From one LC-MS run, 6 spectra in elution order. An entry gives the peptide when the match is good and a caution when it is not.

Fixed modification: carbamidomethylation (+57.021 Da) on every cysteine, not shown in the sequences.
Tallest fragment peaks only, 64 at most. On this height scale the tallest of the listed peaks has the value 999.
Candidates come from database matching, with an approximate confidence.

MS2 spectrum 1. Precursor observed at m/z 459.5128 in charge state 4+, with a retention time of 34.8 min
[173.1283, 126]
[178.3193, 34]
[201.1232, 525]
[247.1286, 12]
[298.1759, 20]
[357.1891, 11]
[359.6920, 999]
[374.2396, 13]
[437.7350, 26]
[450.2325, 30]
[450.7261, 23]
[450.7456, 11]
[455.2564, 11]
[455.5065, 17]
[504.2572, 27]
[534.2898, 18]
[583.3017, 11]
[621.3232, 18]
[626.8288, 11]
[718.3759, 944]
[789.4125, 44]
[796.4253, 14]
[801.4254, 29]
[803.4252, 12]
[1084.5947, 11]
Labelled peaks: b(10)++ at 534.29; z(15)++ at 796.43; c(3) at 374.24; z(11)++ at 583.30; b(13)+++ at 455.26; y(12)++ at 626.83; c(10) at 1084.59
Peptide call: VKELIANPSDKPAPEVK
Chance of being right: 90%
Modified residues: none; Chemical formula: C82H139N21O26; Mass error: +1.1 ppm; Measured neutral mass: 1834.022 Da; Order not fixed by the main ion series: V1-K2, N7-D10, K11-A13, P14-K17

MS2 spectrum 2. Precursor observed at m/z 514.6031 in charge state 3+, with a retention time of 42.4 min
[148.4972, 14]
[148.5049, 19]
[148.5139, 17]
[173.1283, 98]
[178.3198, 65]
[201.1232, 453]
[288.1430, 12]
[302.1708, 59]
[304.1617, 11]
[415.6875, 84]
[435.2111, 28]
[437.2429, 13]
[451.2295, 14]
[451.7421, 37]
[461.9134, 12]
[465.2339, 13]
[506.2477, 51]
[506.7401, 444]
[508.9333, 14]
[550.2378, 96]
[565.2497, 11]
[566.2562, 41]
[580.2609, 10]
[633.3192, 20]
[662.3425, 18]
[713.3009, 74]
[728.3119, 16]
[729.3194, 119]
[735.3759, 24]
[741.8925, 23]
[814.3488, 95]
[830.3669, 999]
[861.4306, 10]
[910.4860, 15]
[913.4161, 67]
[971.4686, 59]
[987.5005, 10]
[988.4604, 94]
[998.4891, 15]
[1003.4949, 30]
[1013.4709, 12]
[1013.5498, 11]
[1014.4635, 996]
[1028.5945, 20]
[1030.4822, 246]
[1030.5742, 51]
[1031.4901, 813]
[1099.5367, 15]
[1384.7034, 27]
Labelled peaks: c(13) at 1384.70; c(6) at 633.32; z(8) at 910.49; c(9) at 998.49; c(10) at 1099.54; y(12)+++ at 461.91; c(3) at 304.16; c(8) at 861.43
Peptide call: ASQEVTDLHTAITR
Chance of being right: 90%
Modified residues: none; Chemical formula: C64H108N20O24; Mass error: +1.9 ppm; Measured neutral mass: 1540.787 Da; Order not fixed by the main ion series: A1-S2, E4-T6, D7-L8, A11-T13

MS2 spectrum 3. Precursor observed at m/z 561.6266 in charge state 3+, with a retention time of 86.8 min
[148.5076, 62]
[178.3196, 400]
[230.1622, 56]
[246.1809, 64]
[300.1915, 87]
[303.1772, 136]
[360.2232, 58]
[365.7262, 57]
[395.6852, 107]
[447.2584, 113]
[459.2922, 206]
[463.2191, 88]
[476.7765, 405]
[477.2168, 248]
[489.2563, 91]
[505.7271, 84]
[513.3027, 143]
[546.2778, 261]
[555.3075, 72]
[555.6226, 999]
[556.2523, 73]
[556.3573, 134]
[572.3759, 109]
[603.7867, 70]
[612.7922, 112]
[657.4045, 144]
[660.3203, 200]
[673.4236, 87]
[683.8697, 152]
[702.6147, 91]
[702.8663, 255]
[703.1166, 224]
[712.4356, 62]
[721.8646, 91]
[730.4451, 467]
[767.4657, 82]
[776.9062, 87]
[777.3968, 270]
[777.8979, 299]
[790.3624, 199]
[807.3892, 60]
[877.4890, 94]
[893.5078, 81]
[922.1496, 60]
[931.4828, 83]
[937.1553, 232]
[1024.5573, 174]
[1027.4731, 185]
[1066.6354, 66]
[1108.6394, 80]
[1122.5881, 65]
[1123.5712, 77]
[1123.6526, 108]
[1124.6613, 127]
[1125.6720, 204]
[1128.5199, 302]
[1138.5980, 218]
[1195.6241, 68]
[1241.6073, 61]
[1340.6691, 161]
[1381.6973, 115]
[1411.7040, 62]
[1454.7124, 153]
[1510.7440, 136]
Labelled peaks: precursor-H2O+++ at 555.62; y(7) at 730.45; c(9) at 1128.52; c(13)++ isotope at 777.90; c(13)++ at 777.40; c(4) at 546.28; b(7)++ at 477.22; z(10) at 1138.60; y(4) at 459.29; c(5) at 660.32; b(6) at 790.36; c(8) at 1027.47; z(9) at 1024.56; c(11) at 1340.67; c(12) at 1454.71; z(6) at 657.40; z(13) at 1510.74; c(2) at 303.18; z(5) at 556.36; z(12) at 1381.70; y(8)++ at 447.26; b(10)++ at 612.79; y(5) at 572.38; b(6)++ at 395.69; z(8) at 877.49; c(3) at 489.26; y(6) at 673.42; b(8)++ at 505.73; y(8) at 893.51; b(9)++ at 556.25; b(10)-H2O++ at 603.79; z(11) at 1195.62; y(2) at 246.18; y(7)-H2O at 712.44; c(10) at 1241.61; c(6) at 807.39; y(3) at 360.22; y(7)++ at 365.73; z(2) at 230.16
Peptide call: REWGNFYGTLVNVK
Chance of being right: 99%
Modified residues: none; Chemical formula: C78H115N21O21; Mass error: +0.2 ppm; Measured neutral mass: 1681.858 Da; Order not fixed by the main ion series: none

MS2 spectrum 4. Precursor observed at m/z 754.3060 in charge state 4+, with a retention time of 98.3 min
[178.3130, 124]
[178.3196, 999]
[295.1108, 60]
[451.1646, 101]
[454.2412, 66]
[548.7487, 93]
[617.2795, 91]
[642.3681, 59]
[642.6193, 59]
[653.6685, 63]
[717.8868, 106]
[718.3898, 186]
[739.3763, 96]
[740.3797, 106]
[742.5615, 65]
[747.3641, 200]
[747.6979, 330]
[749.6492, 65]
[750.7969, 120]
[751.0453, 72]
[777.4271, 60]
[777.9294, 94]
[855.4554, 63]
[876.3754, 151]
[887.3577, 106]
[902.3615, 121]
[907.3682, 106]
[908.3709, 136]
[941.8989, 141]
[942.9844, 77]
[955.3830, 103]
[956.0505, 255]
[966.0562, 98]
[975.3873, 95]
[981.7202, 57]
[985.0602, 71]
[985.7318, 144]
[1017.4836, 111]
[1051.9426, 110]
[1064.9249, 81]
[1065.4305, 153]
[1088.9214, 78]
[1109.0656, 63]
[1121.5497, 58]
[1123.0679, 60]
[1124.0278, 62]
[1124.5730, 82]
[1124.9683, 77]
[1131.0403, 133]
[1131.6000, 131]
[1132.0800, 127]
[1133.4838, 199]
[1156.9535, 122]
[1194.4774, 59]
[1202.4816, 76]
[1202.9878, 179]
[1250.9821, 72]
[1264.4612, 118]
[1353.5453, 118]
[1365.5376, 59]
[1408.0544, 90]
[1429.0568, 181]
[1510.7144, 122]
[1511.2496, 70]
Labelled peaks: c(23)++ at 1429.06; y(19)++ isotope at 1202.99; z(17)++ isotope at 1065.43; z(14)++ at 876.38; y(15)++ at 941.90; c(18)++ at 1156.95; c(10) at 1264.46; y(22)+++ at 907.37; c(7) at 887.36; z(9)++ at 548.75; z(10)++ at 617.28; z(17)++ at 1064.92; y(19)++ at 1202.48; c(20)++ at 1250.98; b(2) at 295.11; z(19)++ at 1194.48
Peptide call: YMGMQQMMMDQMMQHQQHMGMPQR
Chance of being right: 90%
Modified residues: none; Chemical formula: C120H192N38O35S9; Mass error: +1.7 ppm; Measured neutral mass: 3013.195 Da; Order not fixed by the main ion series: Y1-M2, G3-Q5, Q6-M7, Q11-Q14, Q16-H18, M19-G20, M21-Q23

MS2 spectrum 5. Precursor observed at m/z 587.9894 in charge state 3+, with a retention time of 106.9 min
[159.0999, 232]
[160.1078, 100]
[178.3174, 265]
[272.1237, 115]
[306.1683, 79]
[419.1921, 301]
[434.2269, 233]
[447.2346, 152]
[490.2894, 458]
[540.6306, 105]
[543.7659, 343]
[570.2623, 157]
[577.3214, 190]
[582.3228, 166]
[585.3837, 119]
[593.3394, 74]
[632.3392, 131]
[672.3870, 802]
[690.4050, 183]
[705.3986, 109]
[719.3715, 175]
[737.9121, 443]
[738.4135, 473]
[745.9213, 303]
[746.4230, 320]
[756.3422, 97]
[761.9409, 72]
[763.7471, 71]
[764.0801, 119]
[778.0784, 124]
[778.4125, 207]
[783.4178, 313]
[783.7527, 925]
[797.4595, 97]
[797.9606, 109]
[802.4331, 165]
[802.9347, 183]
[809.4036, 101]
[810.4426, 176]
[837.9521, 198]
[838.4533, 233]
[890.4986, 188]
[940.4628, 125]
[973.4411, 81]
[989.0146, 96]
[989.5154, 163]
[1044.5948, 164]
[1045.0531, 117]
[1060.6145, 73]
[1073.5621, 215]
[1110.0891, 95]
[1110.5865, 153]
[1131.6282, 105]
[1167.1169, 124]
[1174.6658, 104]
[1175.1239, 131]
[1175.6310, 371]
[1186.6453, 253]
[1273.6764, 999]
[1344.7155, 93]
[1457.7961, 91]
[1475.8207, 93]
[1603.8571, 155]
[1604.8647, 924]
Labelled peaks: c(12) at 1273.68; c(15) at 1604.86; y(12)++ at 672.39; z(13)++ isotope at 738.41; z(4) at 490.29; z(13)++ at 737.91; y(13)++ isotope at 746.42; y(13)++ at 745.92; b(4) at 419.19; c(11) at 1186.65; z(15)++ isotope at 838.45; z(1) at 159.10; c(10) at 1073.56; z(15)++ at 837.95; z(5) at 577.32; c(15)++ at 802.93; z(6) at 690.41; y(14)++ at 810.44; c(7) at 719.37; z(14)++ at 802.43; z(9) at 1044.59; z(14) at 1603.86; c(6) at 632.34; b(3) at 272.12; z(10) at 1131.63; y(14)+++ at 540.63; c(2) at 160.11; c(13) at 1344.72; z(13)+H at 1475.82; c(14) at 1457.80; z(2) at 306.17; y(5) at 593.34; y(9) at 1060.61
Peptide call: AAEFPVSKPELSALFR
Chance of being right: 99%
Modified residues: none; Chemical formula: C82H128N20O23; Mass error: +0.1 ppm; Measured neutral mass: 1760.946 Da; Order not fixed by the main ion series: P5-V6, K8-E10

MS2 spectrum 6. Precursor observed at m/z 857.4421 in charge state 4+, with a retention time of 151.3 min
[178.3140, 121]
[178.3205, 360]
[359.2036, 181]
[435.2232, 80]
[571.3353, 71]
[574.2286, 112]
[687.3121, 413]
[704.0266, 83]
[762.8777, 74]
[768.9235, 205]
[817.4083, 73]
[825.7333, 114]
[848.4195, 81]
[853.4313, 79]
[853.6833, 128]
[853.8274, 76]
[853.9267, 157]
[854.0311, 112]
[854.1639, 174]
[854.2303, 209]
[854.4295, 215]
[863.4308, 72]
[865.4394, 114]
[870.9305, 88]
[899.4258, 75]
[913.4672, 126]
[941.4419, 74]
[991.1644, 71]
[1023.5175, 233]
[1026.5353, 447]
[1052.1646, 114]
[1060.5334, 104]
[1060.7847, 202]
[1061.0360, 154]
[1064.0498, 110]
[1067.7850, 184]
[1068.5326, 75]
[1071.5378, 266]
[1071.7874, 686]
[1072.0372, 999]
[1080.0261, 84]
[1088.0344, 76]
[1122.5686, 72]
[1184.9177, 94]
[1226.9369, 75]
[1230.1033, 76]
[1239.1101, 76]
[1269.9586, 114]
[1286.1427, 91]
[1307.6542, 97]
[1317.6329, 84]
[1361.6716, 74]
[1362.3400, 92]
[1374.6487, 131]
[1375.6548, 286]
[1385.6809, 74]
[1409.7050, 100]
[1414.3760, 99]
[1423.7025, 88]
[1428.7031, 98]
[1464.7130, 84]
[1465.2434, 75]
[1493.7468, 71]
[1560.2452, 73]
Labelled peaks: z(29)+++ at 1023.52; y(3) at 359.20; z(27)++ at 1428.70; b(25)-NH3++ at 1286.14; c(28)++ at 1465.24; c(14)++ at 762.88; c(18)++ at 941.44; c(29)++ at 1493.75
Peptide call: GVVSVIM(+15.99)PVEDMPHDANGTPVDVVLNPLGVPSR
Chance of being right: 40%
Also possible: GVVSVIMPVEDM(+15.99)PHDANGTPVDVVLNPLGVPSR - 20%
The site of the modification is ambiguous.
Measured neutral mass: 3425.739 Da

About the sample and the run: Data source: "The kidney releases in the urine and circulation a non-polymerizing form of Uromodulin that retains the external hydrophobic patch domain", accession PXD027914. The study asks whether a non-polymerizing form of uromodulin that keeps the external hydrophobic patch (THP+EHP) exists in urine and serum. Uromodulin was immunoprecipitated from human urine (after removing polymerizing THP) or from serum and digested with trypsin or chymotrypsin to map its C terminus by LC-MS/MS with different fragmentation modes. Enzyme: trypsin. The fragments were produced by EThcD.